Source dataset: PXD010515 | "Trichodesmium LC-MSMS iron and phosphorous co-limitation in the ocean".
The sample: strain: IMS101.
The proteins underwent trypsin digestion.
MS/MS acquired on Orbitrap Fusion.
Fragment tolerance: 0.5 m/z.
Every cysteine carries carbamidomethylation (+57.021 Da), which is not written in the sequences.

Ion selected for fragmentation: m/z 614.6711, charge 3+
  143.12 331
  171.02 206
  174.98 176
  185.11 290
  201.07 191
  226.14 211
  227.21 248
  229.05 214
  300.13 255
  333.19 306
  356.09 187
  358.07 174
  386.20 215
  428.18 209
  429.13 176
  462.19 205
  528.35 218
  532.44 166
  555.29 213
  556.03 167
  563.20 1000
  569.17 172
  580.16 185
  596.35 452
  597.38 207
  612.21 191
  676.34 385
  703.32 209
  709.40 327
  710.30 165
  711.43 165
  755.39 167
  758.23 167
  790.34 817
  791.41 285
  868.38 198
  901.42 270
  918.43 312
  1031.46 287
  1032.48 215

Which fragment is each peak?
174.98 -> y1 +R | 333.19 -> y3 +GT | 462.19 -> y4 +E | 563.20 -> y5 +T | 676.34 -> y6 +I | 790.34 -> y7 +N | 918.43 -> y8 +Q | 1031.46 -> y9 +L | 171.02 -> b2 +GI | 569.17 -> b6 | 755.39 -> b14^2 | 901.42 -> y8-NH3 | 143.12 -> a2 | 791.41 -> y7 iso1 | 1032.48 -> y9 iso1

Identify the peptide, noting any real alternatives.
GILADVELLQNITEGTR [high]